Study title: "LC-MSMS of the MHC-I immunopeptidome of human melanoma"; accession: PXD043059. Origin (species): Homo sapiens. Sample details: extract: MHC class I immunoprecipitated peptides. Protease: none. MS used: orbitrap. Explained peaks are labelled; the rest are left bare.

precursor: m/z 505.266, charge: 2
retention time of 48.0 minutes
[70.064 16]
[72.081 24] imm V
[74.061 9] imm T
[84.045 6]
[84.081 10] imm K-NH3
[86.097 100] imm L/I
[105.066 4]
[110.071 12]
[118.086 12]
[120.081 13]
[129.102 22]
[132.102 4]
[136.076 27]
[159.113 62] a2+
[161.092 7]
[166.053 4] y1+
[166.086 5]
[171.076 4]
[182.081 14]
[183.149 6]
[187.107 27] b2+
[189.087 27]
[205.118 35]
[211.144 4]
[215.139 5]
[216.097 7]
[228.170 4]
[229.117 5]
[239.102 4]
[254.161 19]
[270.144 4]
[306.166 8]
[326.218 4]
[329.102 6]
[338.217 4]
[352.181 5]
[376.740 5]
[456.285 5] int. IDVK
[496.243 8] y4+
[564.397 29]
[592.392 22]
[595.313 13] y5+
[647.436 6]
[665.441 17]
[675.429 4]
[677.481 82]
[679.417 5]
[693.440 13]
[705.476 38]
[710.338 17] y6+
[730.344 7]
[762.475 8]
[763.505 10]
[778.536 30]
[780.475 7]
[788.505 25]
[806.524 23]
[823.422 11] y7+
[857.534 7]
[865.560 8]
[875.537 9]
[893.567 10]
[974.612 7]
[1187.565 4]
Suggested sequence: SVIDVKTTM(+15.99)
ID confidence: 99%
Other contenders: none
PTMs: oxidation on M9
Backbone bonds with an ion: 5 of 8
From protein: TATA element modulatory factor (TMF1, P82094)
Protein positions: 199-207
Organism: Homo sapiens
Precursor neutral mass: 1008.517 Da
Order not fixed by the main ion series: S1-V2, K6-T8